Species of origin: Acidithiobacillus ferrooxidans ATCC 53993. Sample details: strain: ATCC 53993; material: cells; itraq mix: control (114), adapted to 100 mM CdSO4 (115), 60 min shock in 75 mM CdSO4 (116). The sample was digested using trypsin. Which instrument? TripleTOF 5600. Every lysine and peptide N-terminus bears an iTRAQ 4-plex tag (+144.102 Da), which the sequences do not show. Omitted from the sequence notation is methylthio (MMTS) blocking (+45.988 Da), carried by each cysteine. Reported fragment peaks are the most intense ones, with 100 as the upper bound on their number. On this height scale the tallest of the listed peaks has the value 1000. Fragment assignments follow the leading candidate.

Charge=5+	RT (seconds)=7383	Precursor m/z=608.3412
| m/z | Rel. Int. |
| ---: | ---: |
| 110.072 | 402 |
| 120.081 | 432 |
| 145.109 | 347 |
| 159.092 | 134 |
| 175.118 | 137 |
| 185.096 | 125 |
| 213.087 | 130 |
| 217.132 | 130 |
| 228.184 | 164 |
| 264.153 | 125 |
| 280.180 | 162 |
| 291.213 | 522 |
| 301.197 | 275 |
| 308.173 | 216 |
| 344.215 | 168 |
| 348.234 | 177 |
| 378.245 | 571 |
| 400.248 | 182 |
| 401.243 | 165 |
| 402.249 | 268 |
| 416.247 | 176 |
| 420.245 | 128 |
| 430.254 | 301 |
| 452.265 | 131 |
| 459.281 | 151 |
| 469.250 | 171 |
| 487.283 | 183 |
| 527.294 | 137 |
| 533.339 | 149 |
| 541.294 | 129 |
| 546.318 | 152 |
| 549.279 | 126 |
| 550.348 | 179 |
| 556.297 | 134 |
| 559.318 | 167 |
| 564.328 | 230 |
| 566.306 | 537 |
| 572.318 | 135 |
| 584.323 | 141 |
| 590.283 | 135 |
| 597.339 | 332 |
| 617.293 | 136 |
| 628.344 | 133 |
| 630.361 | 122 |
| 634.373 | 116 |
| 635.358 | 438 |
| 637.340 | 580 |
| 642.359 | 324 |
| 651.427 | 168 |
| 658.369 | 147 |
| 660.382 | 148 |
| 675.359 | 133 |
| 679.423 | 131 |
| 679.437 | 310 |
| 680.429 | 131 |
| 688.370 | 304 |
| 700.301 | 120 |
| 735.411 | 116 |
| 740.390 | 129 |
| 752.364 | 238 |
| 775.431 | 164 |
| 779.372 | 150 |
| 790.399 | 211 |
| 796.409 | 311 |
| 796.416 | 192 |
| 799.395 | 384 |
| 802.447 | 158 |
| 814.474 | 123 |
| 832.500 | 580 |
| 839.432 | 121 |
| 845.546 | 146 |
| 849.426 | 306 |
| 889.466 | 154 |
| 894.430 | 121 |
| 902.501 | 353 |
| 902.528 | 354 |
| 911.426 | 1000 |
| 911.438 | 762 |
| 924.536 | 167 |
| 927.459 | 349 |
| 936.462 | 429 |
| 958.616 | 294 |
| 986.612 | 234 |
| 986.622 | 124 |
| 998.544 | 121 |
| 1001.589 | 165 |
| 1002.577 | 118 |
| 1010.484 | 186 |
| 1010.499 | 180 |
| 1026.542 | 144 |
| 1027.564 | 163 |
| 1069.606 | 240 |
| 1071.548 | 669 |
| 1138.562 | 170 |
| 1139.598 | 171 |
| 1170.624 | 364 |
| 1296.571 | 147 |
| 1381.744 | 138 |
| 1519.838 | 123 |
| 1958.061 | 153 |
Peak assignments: 291.213 y1 +K; 378.245 y2 +S; 564.328 y3 +W; 635.358 y4 +A; 1026.542 y17++; 308.173 b1 +Y; 679.437 b3 +VK; 986.622 b6 +PPL; 546.318 y3-H2O; 280.180 a1; 120.081 imm(F); 159.092 imm(W); 145.109 whole tag
Candidate: YVKPPLIFGDVSRPTPM[Oxidation]TVAWSK
Estimated probability: 0.90
Modifications: oxidation on M17
Elemental formula: C134[13C]9H225N32[15N]3O35S
Monoisotopic mass: 3036.6836 Da
Intensity explained: 16%
Backbone bonds with an ion: 7 of 22
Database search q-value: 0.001
Protein match: 5-methyltetrahydropteroyltriglutamate--homocysteine methyltransferase (metE, B5ELU7)
Protein positions: 545-567
Species: Acidithiobacillus ferrooxidans
Order not fixed by the main ion series: V2-K3, P4-L6, I7-V19